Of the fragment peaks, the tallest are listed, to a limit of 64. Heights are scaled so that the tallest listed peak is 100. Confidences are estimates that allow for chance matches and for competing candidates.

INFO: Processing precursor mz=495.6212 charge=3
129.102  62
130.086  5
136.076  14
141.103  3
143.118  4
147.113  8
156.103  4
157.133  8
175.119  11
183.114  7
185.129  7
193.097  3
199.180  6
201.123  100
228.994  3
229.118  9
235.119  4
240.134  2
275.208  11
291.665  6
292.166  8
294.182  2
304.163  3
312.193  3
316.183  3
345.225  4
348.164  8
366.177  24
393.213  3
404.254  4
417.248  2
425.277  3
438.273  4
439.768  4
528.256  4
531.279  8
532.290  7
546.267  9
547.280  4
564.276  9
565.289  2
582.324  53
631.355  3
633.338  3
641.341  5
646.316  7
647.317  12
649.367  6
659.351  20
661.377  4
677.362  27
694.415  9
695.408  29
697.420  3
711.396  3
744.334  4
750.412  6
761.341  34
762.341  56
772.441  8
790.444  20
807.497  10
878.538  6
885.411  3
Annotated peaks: y(1)-H2O (129.102), y(1)-NH3 (130.086), imm. Y (136.076), y(1) (147.113), a(2) (201.123), b(2) (229.118), internal HP (235.119), y(2) (275.208), y(5)²⁺ (291.665), internal YK (292.166), internal PTI-H2O (294.182), internal PTI (312.193), b(3)-H2O (348.164), b(3) (366.177), internal PTII (425.277), y(3) (438.273), b(5)-H2O (546.267), b(5) (564.276), y(5) (582.324), a(6) (649.367), b(6)-H2O (659.351), b(6) (677.362), y(6) (695.408), b(7)-H2O (772.441), b(7) (790.444)
Plausible peptides:
#1 EVHPTIIISGYKK, high, 99%
PTMs: none | Monoisotopic mass: 1483.8399 Da | Precursor error: +1.3 ppm | Matched intensity: 62% | Backbone bonds with an ion: 9 of 12 | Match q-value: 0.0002 | Observed mass: 1483.842 Da

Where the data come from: Protease for the digest: trypsin. The mass spectrometer used was Orbitrap Exploris 480, with HCD as the fragmentation method.